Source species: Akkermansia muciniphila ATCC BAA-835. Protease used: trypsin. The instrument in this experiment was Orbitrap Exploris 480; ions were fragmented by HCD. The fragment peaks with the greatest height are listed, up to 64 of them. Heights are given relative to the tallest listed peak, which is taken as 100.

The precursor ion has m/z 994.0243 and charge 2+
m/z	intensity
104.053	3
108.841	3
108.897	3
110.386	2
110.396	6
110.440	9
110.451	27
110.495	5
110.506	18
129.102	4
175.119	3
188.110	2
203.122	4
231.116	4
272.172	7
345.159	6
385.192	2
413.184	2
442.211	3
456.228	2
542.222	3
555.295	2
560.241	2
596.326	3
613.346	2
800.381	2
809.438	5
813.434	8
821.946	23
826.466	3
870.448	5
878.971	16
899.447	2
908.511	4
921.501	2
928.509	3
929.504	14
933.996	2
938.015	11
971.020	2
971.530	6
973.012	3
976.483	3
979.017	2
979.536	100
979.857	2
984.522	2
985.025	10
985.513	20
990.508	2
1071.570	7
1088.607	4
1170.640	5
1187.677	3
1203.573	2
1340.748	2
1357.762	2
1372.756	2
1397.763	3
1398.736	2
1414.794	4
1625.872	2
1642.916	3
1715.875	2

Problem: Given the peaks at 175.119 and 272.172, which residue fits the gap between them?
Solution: With a residue mass of 97.053, proline (P) matches the gap of 97.053.

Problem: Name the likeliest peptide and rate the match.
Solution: MVNPMGGLVYVNVGQRPR
Confidence in the match: very strong

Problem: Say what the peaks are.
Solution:
mz,ion
104.053,imm(M)
175.119,y1
203.122,a2
231.116,b2
272.172,y2
345.159,b3
442.211,b4
456.228,internal-PMGGL
555.295,internal-PMGGLV
596.326,y5-NH3
613.346,y5
800.381,b8
809.438,y7-NH3
813.434,y15-NH3^2
821.946,y15^2
826.466,y7
870.448,y16-NH3^2
878.971,y16^2
899.447,b9
908.511,y8-NH3
928.509,y17^2
985.025,precursor-H2O^2
985.513,precursor-NH3^2
1071.570,y9-NH3
1088.607,y9
1170.640,y10-NH3
1187.677,y10
1340.748,y12-NH3
1357.762,y12
1397.763,y13-NH3
1414.794,y13
1625.872,y15-NH3
1715.875,b16

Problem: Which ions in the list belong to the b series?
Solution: b2, b3, b4, b8, b9 and b16.

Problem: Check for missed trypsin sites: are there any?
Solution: Missed sites: 0.

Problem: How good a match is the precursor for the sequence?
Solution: From the calculated m/z, 994.0219, an error of +2.5 ppm follows.

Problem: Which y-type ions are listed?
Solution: y1, y2, y5, y7, y9, y10, y12, y13, y15, y16 and y17.